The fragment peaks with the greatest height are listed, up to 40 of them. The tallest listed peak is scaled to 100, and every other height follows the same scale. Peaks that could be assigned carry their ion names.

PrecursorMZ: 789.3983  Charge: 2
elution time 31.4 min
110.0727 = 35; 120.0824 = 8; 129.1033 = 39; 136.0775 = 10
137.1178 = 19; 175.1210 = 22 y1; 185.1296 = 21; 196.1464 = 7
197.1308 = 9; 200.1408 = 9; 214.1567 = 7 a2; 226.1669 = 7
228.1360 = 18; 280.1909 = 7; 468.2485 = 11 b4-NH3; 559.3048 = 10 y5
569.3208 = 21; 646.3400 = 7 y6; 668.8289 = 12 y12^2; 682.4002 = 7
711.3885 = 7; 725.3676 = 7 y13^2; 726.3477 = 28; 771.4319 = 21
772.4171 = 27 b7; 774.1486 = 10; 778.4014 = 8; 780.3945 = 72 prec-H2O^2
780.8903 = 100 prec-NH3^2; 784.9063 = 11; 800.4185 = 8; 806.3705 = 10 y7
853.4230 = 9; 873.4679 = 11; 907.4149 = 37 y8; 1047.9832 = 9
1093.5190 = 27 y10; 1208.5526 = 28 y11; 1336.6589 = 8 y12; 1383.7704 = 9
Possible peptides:
- QLKDSVTC[Carbamidomethyl]SPGMVR (confidence 99%)
Monoisotopic mass: 1576.7701 Da; Precursor error: +7.5 ppm; Explained intensity: 52%; Bond coverage: 9 of 13; Taxon: Homo sapiens; Precursor neutral mass: 1576.782 Da

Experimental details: Sample: Homo sapiens. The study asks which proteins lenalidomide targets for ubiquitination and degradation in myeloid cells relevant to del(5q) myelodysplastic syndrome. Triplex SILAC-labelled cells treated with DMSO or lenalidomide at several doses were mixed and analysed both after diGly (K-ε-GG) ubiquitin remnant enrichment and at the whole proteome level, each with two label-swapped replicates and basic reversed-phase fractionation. Conditions of this sample: extract: whole proteome; method: triplex SILAC (light/medium/heavy), basic reversed-phase fractionation, Q Exactive; silac mix: light DMSO, medium lenalidomide 1 uM, heavy lenalidomide 10 uM; fraction: 21. Proteins were digested with trypsin. Spectra were acquired by HCD fragmentation.